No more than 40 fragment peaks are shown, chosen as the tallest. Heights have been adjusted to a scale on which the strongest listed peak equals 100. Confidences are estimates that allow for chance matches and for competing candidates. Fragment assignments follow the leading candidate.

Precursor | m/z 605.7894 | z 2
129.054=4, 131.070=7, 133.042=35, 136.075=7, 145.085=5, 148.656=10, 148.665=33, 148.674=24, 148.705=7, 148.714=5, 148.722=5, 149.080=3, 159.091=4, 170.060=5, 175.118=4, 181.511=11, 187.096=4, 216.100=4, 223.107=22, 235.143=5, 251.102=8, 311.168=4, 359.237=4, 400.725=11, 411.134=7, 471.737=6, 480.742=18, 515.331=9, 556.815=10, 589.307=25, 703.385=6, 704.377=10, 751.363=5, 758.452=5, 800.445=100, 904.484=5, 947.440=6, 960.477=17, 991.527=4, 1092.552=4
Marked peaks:
133.042,imm C(cam)
136.075,imm Y
175.118,y1
223.107,a2
251.102,b2
359.237,y3
400.725,y8^2+
411.134,b3
480.742,y9^2+
515.331,y5
703.385,y7
800.445,y8
960.477,y9
Call: SYC[+57.0215]PGMGVALR (prob. 99%)
Modifications: carbamidomethylation on C3
Molecular formula: C51H83N15O15S2
Bond coverage: 6 of 10
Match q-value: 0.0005
Measured neutral mass: 1209.564 Da
Termini: one end was not made by the enzyme

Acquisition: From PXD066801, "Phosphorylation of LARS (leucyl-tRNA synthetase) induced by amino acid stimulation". This sample is of Homo sapiens origin. The sample: strain: HEK293T; material: cells; genotype: overexpression of FLAG-tagged LARS; extract: anti-FLAG affinity purification, in-gel digest of LARS band. Digestion enzyme: trypsin. The measurements were made on Orbitrap Eclipse.